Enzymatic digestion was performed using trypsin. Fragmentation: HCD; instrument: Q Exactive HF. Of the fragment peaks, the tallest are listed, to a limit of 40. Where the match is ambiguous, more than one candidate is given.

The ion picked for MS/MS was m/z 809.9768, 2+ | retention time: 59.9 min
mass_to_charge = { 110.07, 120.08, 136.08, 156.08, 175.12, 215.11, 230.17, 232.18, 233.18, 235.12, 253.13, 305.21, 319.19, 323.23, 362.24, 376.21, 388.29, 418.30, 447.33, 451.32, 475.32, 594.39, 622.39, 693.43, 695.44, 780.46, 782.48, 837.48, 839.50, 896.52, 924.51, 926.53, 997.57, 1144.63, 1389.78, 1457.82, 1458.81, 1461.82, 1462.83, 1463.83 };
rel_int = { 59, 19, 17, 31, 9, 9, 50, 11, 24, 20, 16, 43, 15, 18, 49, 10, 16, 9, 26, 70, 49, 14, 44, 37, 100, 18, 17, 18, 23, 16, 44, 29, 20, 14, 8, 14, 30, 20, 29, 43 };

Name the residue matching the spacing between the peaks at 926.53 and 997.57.
The gap amounts to 71.04; the matching residue is alanine (A) at residue mass 71.04.

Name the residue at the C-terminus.
The residue is lysine (K).

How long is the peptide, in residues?
10 residues long.

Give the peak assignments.
y1	451.32
y3	695.44
y4	782.48
y5	839.50
y6	926.53
y7	997.57
y8	1144.63
b1	362.24
b2	475.32
b3	622.39
b4	693.43
b5	780.46
b6	837.48
b7	924.51
a2	447.33
a3	594.39
a7	896.52
immonium F	120.08
whole tag	305.21

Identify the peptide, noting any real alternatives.
[TMTpro]-GIFASGSPFK[TMTpro] - 99%

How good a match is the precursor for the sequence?
Calculated m/z 809.9761 implies an error of +0.9 ppm.

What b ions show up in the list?
b1, b2, b3, b4, b5, b6 and b7.

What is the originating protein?
NADP-dependent malic enzyme, mitochondrial (ME3, Q16798), residues 463 to 472.

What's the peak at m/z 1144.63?
That peak, m/z 1144.63, is y8: the last 8 residues (FASGSPFK), charge 1+.